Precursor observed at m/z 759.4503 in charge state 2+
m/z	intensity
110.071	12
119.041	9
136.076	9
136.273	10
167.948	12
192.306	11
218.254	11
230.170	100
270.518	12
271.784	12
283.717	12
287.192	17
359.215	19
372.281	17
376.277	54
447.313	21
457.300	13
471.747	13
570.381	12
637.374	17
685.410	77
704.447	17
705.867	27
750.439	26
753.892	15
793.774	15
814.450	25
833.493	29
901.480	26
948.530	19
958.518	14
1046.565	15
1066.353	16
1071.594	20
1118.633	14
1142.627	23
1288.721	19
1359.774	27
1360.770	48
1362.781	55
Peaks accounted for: 376.277 (y1), 447.313 (y2), 704.447 (y5), 833.493 (y6), 948.530 (y7), 1118.633 (y9), 287.192 (b1), 457.300 (b3), 570.381 (b4), 685.410 (b5), 814.450 (b6), 901.480 (b7), 958.518 (b8), 1071.594 (b9), 1142.627 (b10), 372.281 (a2), 750.439 (p-H2O(2+)), 230.170 (tag ion)
Sequence: (tmt)-GLGLDESGLAK(tmt), 99%
Mods: a TMT 6/10/11-plex tag on the N-terminus and a TMT 6/10/11-plex tag on K11; Calculated monoisotopic mass: 1516.8867 Da; Precursor error: -0.4 ppm; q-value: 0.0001; Source protein: RuvB-like helicase (RUVBL1, A0ABI7WRT9); Protein's organism: Felis catus; Measured neutral mass: 1516.886 Da; Stretches of unproven order: none

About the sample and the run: Sample species: Felis catus. Recorded for this sample: material: kidney medulla. The digest was prepared with trypsin. Run on Orbitrap Fusion Lumos.